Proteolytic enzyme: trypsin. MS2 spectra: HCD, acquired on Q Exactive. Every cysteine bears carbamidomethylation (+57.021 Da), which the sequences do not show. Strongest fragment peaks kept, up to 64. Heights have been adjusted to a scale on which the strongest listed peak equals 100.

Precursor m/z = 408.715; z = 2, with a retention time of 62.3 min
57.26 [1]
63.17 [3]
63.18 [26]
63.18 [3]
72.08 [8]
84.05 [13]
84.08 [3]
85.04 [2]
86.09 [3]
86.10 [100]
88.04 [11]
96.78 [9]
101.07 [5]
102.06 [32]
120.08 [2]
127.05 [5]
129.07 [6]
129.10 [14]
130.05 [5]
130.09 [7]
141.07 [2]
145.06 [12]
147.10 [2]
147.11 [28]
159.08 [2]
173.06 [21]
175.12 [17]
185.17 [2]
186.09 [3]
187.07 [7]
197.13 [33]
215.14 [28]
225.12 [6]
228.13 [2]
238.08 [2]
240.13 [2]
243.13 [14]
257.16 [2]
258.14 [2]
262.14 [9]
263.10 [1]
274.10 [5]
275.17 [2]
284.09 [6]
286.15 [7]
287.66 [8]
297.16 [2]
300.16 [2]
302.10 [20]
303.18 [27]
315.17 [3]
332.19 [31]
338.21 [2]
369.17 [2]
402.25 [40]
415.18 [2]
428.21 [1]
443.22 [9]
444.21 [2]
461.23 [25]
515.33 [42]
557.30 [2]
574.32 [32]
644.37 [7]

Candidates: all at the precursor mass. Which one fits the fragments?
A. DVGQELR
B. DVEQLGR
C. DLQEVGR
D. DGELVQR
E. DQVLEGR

D. Count the b and y ions that match: 1 for A, 1 for B, 1 for C, 8 for D and 1 for E.

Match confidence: very high
Peak assignments: y1 (175.12); y2 (303.18); y3 (402.25); y4 (515.33); y5 (644.37); b2 (173.06); b3 (302.10); b4 (415.18); y2-NH3 (286.15); b3-H2O (284.09); a1 (88.04); a2 (145.06); a3 (274.10); int GE-CO (159.08); int GE (187.07); int EL-CO (215.14); int EL-H2O (225.12); int VQ (228.13); int EL (243.13); int GEL (300.16); V immonium (72.08); E-H2O immonium (84.05); L/I immonium (86.10); Q immonium (101.07); E immonium (102.06)